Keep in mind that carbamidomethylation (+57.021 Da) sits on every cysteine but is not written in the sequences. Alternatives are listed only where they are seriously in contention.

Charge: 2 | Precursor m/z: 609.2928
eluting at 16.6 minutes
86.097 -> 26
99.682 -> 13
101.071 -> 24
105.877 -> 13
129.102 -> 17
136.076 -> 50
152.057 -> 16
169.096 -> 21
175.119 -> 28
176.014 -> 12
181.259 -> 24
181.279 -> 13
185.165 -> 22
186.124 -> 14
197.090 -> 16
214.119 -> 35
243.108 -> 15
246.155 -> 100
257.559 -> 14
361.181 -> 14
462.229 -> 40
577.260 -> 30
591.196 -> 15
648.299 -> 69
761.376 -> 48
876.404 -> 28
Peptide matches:
1. VNQDLADTDAR | confident
Modified residues: none; Theoretical neutral mass: 1216.5684 Da; Precursor error: +2.2 ppm; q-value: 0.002
Explained peaks:
ion	m/z
y2+	246.155
y6+	648.299
y7+	761.376
y4+	462.229
b2+	214.119
y5+	577.260
y1+	175.119
y8+	876.404
Imm-L/I	86.097
Imm-Q	101.071
b2-NH3+	197.090
internal NQ	243.108
a2+	186.124
y3+	361.181

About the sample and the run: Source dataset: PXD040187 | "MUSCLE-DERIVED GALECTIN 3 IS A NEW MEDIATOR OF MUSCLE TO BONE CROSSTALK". The sample comes from Mus musculus. The digest was prepared with trypsin. Spectra were acquired on Q Exactive.